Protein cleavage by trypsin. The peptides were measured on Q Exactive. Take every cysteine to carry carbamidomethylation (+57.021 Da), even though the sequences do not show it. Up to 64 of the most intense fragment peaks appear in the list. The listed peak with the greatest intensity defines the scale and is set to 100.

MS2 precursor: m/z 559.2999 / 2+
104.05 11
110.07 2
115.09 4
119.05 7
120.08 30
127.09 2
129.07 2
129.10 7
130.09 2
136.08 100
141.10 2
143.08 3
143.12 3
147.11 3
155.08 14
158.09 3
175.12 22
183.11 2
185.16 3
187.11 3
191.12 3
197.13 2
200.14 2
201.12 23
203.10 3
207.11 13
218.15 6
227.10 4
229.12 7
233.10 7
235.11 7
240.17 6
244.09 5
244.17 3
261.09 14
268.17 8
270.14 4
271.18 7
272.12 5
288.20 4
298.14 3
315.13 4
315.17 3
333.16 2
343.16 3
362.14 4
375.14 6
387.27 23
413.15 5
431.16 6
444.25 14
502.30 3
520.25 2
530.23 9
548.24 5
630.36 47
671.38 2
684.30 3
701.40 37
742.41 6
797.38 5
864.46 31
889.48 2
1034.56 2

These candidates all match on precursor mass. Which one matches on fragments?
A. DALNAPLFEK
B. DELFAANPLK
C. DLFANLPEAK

Candidate C.

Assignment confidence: 99%
Ions assigned: imm F (120.08); y1-H2O (129.10); y1-NH3 (130.09); y1 (147.11); y2-H2O (200.14); a2 (201.12); y2 (218.15); b2 (229.12); y4 (444.25); y6 (671.38); y7 (742.41); y8 (889.48)
Probable co-eluting peptide: METSVPGIYAAGDVIR (3+, m/z 560.29): y1 (175.12); b2 (261.09); y2 (288.20); b3 (362.14); y3 (387.27); y4 (502.30); b5 (548.24); y6 (630.36); y7 (701.40); y8 (864.46)